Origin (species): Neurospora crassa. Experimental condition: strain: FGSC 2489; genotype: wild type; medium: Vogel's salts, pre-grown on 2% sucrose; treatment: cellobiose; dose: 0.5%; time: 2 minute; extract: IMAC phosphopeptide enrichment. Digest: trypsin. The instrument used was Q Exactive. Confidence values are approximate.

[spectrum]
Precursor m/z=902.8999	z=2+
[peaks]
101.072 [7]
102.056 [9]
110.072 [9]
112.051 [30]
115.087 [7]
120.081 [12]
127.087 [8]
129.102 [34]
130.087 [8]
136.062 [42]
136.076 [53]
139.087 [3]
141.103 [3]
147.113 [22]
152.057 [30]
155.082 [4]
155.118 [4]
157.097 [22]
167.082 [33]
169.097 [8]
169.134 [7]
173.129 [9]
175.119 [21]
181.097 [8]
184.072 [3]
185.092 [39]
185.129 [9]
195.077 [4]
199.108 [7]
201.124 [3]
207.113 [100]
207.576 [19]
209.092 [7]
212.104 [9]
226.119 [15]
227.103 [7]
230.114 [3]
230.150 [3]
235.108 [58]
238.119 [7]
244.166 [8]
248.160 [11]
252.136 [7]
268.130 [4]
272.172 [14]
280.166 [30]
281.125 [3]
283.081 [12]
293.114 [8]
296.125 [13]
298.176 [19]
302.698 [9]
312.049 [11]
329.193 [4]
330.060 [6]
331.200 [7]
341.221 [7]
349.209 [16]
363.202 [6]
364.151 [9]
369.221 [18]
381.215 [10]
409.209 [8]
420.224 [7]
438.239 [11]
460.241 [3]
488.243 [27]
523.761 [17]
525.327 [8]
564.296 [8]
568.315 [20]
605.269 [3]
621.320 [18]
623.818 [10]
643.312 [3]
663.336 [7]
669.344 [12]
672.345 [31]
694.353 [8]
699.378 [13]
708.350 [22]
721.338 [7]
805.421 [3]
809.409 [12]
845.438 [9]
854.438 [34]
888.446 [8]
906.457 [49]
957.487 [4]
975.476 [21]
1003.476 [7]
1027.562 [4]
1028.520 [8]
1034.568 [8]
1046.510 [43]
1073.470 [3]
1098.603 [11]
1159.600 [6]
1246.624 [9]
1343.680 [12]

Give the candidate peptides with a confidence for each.
#1 AYEPSLAS[Phospho]PTSGSQTTK: almost certain, 99%

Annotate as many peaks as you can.
207.113 a2, 235.108 b2, 136.076 imm(Y), 906.457 y9, 1046.510 y11-H3PO4, 185.092 int. PS, 129.102 y1-H2O, 167.082 int. PS-H2O, 672.345 y14-H3PO4(2+), 280.166 int. PSL-H2O, 488.243 y10-H3PO4(2+), 157.097 int. PS-CO, 147.113 y1, 708.350 y7, 975.476 y10-H3PO4, 298.176 int. PSL, 621.320 y6, 523.761 y11-H3PO4(2+), 349.209 y3, 1343.680 y14-H3PO4, 809.409 y8, 248.160 y2, 623.818 y13-H3PO4(2+), 185.129 int. LA, 364.151 b3, 173.129 int. SL-CO, 102.056 imm(E), 1246.624 y13-H3PO4, 212.104 int. QT-H2O, 888.446 y9-H2O, 293.114 int. YE, 181.097 int. PT-H2O, 130.087 y1-NH3, 564.296 y5, 209.092 int. EP-H2O, 101.072 imm(Q), 331.200 y3-H2O, 227.103 int. EP, 721.338 y14(2+), 199.108 int. PT, 1159.600 y12-H3PO4, 460.241 y4-NH3, 230.114 int. QT, 201.124 int. SL, 230.150 y2-H2O, 1073.470 y10, 643.312 b6-H2O